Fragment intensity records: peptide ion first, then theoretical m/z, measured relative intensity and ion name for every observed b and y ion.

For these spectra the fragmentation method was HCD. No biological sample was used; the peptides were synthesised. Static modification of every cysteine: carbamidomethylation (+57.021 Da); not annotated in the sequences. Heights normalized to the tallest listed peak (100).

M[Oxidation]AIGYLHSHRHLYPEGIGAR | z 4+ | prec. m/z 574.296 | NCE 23
219.080 (17%) b2+; 303.178 (6%) y3+;
332.164 (22%) b3+; 350.193 (56%) y7++;
473.283 (11%) y5+; 532.602 (17%) b13+++;
607.967 (6%) b15+++; 655.006 (94%) y17+++;
692.701 (100%) y18+++; 699.378 (22%) y7+;
716.380 (33%) y19+++; 798.399 (22%) b13++

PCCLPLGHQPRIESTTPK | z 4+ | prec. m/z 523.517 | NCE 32
147.113 (10%) y1+; 244.166 (68%) y2+;
258.091 (20%) b2+; 345.213 (4%) y3+;
418.121 (39%) b3+; 431.902 (19%) y11+++;
439.550 (2%) b11+++; 450.909 (9%) y12+++;
468.215 (7%) b8++; 514.790 (34%) y9++;
520.259 (4%) b13+++; 520.955 (27%) y14+++;
531.205 (100%) b4+; 533.293 (8%) y5+;
549.269 (4%) b14+++; 558.649 (3%) y15+++;
578.820 (26%) y10++; 582.952 (8%) b15+++;
611.993 (5%) y16+++; 616.635 (6%) b16+++;
628.258 (9%) b5+; 647.349 (24%) y11++;
662.336 (2%) y6+; 665.336 (19%) y17+++;
675.860 (89%) y12++; 732.402 (27%) y13++;
741.342 (3%) b6+; 775.420 (2%) y7+;
779.885 (2%) b13++; 780.928 (79%) y14++;
798.364 (9%) b7+; 823.401 (3%) b14++;
837.470 (9%) y15++; 873.924 (6%) b15++;
924.448 (2%) b16++; 935.423 (3%) b8+;
1028.573 (8%) y9+; 1156.632 (1%) y10+

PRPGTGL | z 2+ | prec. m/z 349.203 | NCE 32
132.102 (53%) y1+; 189.123 (36%) y2+;
204.621 (1%) b4++; 254.161 (100%) b2+;
283.656 (7%) b6++; 290.171 (6%) y3+;
347.193 (2%) y4+; 408.235 (20%) b4+;
444.245 (22%) y5+; 509.283 (18%) b5+;
566.305 (64%) b6+; 600.346 (19%) y6+

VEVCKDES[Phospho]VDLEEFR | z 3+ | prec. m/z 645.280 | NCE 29
175.119 (13%) y1+; 229.118 (100%) b2+;
322.187 (27%) y2+; 328.187 (16%) b3+;
347.182 (6%) y5++; 451.230 (23%) y3+;
580.273 (56%) y4+; 693.357 (47%) y5+;
723.811 (13%) y11++; 803.826 (21%) y12++;
808.384 (62%) y6+; 853.361 (39%) y13++;
860.382 (25%) b7+; 907.452 (9%) y7+;
917.882 (10%) y14++

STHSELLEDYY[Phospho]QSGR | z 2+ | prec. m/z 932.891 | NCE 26
175.119 (6%) y1+; 232.140 (5%) y2+;
319.172 (7%) y3+; 326.146 (30%) b3+;
413.178 (7%) b4+; 542.221 (33%) b5+;
655.305 (55%) b6+; 690.261 (9%) y5+;
768.389 (27%) b7+; 838.851 (100%) y13++;
853.324 (30%) y6+; 889.375 (21%) y14++;
897.431 (29%) b8+; 968.351 (47%) y7+;
1012.458 (21%) b9+; 1097.394 (59%) y8+;
1175.521 (7%) b10+; 1210.478 (59%) y9+;
1323.562 (42%) y10+; 1539.636 (34%) y12+

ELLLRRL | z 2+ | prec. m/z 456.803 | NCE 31
243.134 (40%) b2+; 279.198 (8%) y4++;
288.203 (10%) y2+; 335.740 (46%) y5++;
356.218 (9%) b3+; 391.256 (100%) b6++;
392.282 (78%) y6++; 444.304 (7%) y3+;
557.388 (9%) y4+; 625.403 (13%) b5+;
670.472 (8%) y5+

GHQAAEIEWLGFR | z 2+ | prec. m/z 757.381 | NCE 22
175.119 (6%) y1+; 195.088 (100%) b2+;
322.187 (5%) y2+; 323.146 (55%) b3+;
379.209 (22%) y3+; 394.183 (36%) b4+;
465.220 (27%) b5+; 492.293 (11%) y4+;
594.263 (22%) b6+; 660.341 (10%) y11++;
678.372 (17%) y5+; 707.347 (19%) b7+;
728.870 (7%) y12++; 807.415 (23%) y6+;
836.390 (13%) b8+; 920.499 (20%) y7+;
1022.469 (6%) b9+; 1049.542 (21%) y8+;
1120.579 (30%) y9+; 1135.553 (8%) b10+;
1191.616 (39%) y10+; 1319.674 (47%) y11+;
1339.643 (3%) b12+

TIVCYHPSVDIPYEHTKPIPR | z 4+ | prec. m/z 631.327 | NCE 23
215.139 (16%) b2+; 314.207 (1%) b3+;
583.649 (2%) y15+++; 619.338 (3%) y10++;
629.336 (1%) y16+++; 675.880 (2%) y11++;
683.690 (2%) y17+++; 737.034 (12%) y18+++;
770.056 (100%) y19+++; 807.751 (2%) y20+++;
874.970 (3%) y15++

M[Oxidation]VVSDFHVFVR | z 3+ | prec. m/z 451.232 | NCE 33
175.119 (41%) y1+; 247.111 (14%) b2+;
274.187 (11%) y2+; 329.195 (57%) y5++;
346.180 (9%) b3+; 402.729 (49%) y6++;
421.256 (74%) y3+; 460.243 (16%) y7++;
466.221 (1%) b8++; 503.759 (59%) y8++;
520.324 (100%) y4+; 553.293 (29%) y9++;
602.827 (2%) y10++; 657.383 (37%) y5+;
695.307 (5%) b6+; 804.452 (31%) y6+;
919.478 (9%) y7+; 1006.510 (14%) y8+

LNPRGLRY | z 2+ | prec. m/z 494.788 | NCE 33
182.081 (58%) y1+; 228.134 (62%) b2+;
338.182 (8%) y2+; 381.224 (100%) y6++;
404.251 (62%) b7++; 438.246 (21%) y7++;
451.266 (4%) y3+; 481.288 (10%) b4+;
508.288 (48%) y4+; 651.394 (15%) b6+;
761.442 (13%) y6+

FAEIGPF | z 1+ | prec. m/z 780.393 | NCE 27
166.086 (55%) y1+; 219.113 (27%) b2+;
263.139 (100%) y2+; 320.160 (55%) y3+;
348.155 (43%) b3+; 433.245 (48%) y4+;
461.239 (22%) b4+; 518.261 (31%) b5+;
562.287 (19%) y5+